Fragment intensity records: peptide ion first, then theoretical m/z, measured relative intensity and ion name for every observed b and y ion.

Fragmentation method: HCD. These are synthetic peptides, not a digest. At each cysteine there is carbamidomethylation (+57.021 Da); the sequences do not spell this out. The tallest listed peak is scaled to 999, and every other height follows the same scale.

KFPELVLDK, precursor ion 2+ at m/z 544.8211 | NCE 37
    813.472/999 (y7)
    375.224/447 (y3)
    407.239/342 (y7++)
    262.140/316 (y2)
    587.376/289 (y5)
    474.292/263 (y4)
    147.113/237 (y1)
    276.171/237 (b2)
    716.419/158 (y6)
    960.540/131 (y8)
    615.350/26 (b5)
    714.419/26 (b6)

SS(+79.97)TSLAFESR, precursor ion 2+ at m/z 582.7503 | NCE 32
    609.299/999 (y5)
    538.262/559 (y4)
    809.415/529 (y7)
    722.383/400 (y6)
    262.151/230 (y2)
    391.194/140 (y3)
    910.463/90 (y8)
    175.119/50 (y1)
    255.038/30 (b2)

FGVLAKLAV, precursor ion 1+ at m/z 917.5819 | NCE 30
    729.466/999 (b7)
    304.166/629 (b3)
    488.287/519 (b5)
    800.503/450 (b8)
    430.302/310 (y4)
    417.250/280 (b4)
    616.382/250 (b6)
    501.340/160 (y5)
    205.097/130 (b2)
    614.424/80 (y6)

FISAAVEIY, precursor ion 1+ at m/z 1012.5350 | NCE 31
    490.266/999 (b5)
    261.160/529 (b2)
    718.377/460 (b7)
    589.334/450 (b6)
    348.192/320 (b3)
    419.229/290 (b4)
    295.165/240 (y2)
    182.081/130 (y1)
    831.461/40 (b8)